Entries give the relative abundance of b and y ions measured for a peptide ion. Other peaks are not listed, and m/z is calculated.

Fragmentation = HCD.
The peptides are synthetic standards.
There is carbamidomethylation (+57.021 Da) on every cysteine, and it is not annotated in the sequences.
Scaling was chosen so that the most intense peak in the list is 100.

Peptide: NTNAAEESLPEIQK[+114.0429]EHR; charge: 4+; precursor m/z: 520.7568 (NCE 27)
```text
175.119 / 2 = y1
216.098 / 3 = b2
312.178 / 3 = y2
330.141 / 2 = b3
384.204 / 16 = y8+++
401.178 / 6 = b4
441.220 / 1 = y3
462.754 / 4 = y6++
472.215 / 4 = b5
527.275 / 3 = y7++
575.802 / 100 = y8++
601.258 / 4 = b6
632.344 / 5 = y9++
675.860 / 8 = y10++
683.358 / 3 = y4
730.300 / 2 = b7
740.381 / 5 = y11++
804.902 / 3 = y12++
811.417 / 4 = y5
817.332 / 4 = b8
840.421 / 2 = y13++
924.501 / 4 = y6
1053.544 / 1 = y7
1150.596 / 2 = y8
```

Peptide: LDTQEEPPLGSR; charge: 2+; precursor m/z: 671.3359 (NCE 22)
```text
229.118 / 5 = b2
262.151 / 2 = y2
319.172 / 8 = y3
330.166 / 5 = b3
458.225 / 7 = b4
506.757 / 7 = y9++
529.309 / 5 = y5
557.280 / 29 = y10++
587.267 / 15 = b5
614.794 / 2 = y11++
626.362 / 100 = y6
716.310 / 34 = b6
755.405 / 29 = y7
813.362 / 2 = b7
884.447 / 29 = y8
1012.506 / 5 = y9
1023.499 / 5 = b9
1113.553 / 3 = y10
1228.580 / 2 = y11
```

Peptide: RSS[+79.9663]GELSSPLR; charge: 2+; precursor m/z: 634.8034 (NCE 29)
```text
175.119 / 51 = y1
244.140 / 44 = b2
385.256 / 29 = y3
411.139 / 21 = b3
472.288 / 28 = y4
559.320 / 27 = y5
597.203 / 20 = b5
672.404 / 46 = y6
710.287 / 15 = b6
858.468 / 100 = y8
884.351 / 10 = b8
1025.466 / 23 = y9
1094.488 / 18 = b10
```

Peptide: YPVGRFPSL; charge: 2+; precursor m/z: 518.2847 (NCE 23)
```text
132.102 / 2 = y1
261.123 / 16 = b2
316.187 / 3 = y3
360.192 / 7 = b3
388.227 / 6 = y7++
409.221 / 3 = b7++
436.753 / 100 = y8++
452.737 / 7 = b8++
573.314 / 1 = b5
676.378 / 25 = y6
720.383 / 4 = b6
775.446 / 38 = y7
872.499 / 12 = y8
904.468 / 1 = b8
```

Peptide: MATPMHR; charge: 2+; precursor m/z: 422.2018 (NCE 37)
```text
175.119 / 68 = y1
203.085 / 50 = b2
270.639 / 36 = y4++
304.133 / 10 = b3
312.178 / 33 = y2
321.163 / 3 = y5++
443.218 / 40 = y3
540.271 / 100 = y4
641.319 / 21 = y5
712.356 / 26 = y6
```

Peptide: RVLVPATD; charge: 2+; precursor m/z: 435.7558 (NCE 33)
```text
134.045 / 14 = y1
235.092 / 31 = y2
256.177 / 2 = b2
283.195 / 2 = b5++
306.130 / 2 = y3
369.261 / 17 = b3
403.182 / 6 = y4
468.329 / 100 = b4
565.382 / 3 = b5
636.419 / 62 = b6
737.467 / 4 = b7
```

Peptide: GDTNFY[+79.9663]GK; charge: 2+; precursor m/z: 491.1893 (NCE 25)
```text
147.113 / 4 = y1
173.056 / 20 = b2
204.134 / 20 = y2
274.103 / 14 = b3
354.641 / 4 = y5++
388.146 / 7 = b4
405.165 / 35 = y6++
447.164 / 68 = y3
462.679 / 3 = y7++
535.215 / 5 = b5
594.232 / 100 = y4
708.275 / 66 = y5
809.323 / 36 = y6
```

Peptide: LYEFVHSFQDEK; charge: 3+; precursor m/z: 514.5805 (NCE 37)
```text
147.113 / 49 = y1
276.155 / 71 = y2
277.155 / 26 = b2
391.182 / 29 = y3
445.704 / 63 = y7++
495.238 / 26 = y8++
519.241 / 17 = y4
568.772 / 14 = y9++
633.293 / 11 = y10++
633.793 / 6 = b10++
666.309 / 37 = y5
714.825 / 11 = y11++
753.341 / 100 = y6
890.400 / 89 = y7
989.469 / 23 = y8
1136.537 / 14 = y9
```

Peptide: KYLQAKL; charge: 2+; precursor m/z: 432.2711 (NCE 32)
```text
132.102 / 43 = y1
260.197 / 100 = y2
292.166 / 21 = b2
331.234 / 86 = y3
459.293 / 43 = y4
533.308 / 14 = b4
572.377 / 86 = y5
604.345 / 36 = b5
732.440 / 21 = b6
735.440 / 79 = y6
```

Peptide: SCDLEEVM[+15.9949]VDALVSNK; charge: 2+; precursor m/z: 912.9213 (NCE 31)
```text
147.113 / 8 = y1
248.070 / 28 = b2
261.156 / 15 = y2
348.188 / 59 = y3
363.097 / 100 = b3
447.256 / 36 = y4
476.181 / 16 = b4
560.340 / 15 = y5
605.224 / 13 = b5
631.377 / 19 = y6
734.266 / 12 = b6
746.404 / 22 = y7
833.335 / 6 = b7
845.473 / 14 = y8
980.370 / 2 = b8
992.508 / 25 = y9
1079.438 / 1 = b9
1091.577 / 18 = y10
1220.619 / 20 = y11
1349.662 / 13 = y12
1462.746 / 1 = y13
1577.773 / 4 = y14
```